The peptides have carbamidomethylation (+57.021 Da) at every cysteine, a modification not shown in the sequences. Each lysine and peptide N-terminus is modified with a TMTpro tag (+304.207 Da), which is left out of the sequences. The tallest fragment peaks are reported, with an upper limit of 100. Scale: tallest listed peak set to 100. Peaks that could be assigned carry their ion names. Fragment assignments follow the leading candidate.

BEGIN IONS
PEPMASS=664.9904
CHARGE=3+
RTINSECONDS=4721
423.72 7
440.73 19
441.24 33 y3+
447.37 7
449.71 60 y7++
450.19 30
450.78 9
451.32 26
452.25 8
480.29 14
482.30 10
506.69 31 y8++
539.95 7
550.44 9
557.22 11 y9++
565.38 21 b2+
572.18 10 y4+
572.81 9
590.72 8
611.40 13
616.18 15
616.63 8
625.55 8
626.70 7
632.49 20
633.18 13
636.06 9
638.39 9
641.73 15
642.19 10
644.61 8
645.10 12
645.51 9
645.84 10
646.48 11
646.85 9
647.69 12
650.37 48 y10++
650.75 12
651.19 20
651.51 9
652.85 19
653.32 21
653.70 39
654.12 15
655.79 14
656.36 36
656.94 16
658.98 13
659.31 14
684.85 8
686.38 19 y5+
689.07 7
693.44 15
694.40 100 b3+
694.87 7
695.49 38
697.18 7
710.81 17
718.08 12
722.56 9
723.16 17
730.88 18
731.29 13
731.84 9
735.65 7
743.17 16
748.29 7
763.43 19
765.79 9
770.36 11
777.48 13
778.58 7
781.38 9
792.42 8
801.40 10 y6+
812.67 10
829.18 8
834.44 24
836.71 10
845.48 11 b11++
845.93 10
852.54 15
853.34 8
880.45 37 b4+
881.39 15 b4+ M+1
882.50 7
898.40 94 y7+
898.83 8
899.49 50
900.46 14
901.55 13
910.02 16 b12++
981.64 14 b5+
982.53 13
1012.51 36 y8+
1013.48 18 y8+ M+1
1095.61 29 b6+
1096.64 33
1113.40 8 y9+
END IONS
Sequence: FIEWTNPDNMHER
Est. probability: 99%
Modified residues: only the fixed ones
Formula: C82[13C]7H130N22[15N]2O26S
Error: +0.5 ppm
Bonds covered: 11 of 12
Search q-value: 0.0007
Residues the ladder does not order: F1-I2

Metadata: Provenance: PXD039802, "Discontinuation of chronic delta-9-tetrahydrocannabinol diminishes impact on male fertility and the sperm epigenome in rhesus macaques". Biological source: Macaca mulatta. The sample: run type: fraction series; material: seminal fluid; mixed conditions: pre-THC, moderate THC, heavy THC and post-discontinuation samples plus pooled reference. Cleaved with trypsin. MS/MS acquired on Orbitrap Fusion. The fragment scans are low resolution (about ±0.5 m/z).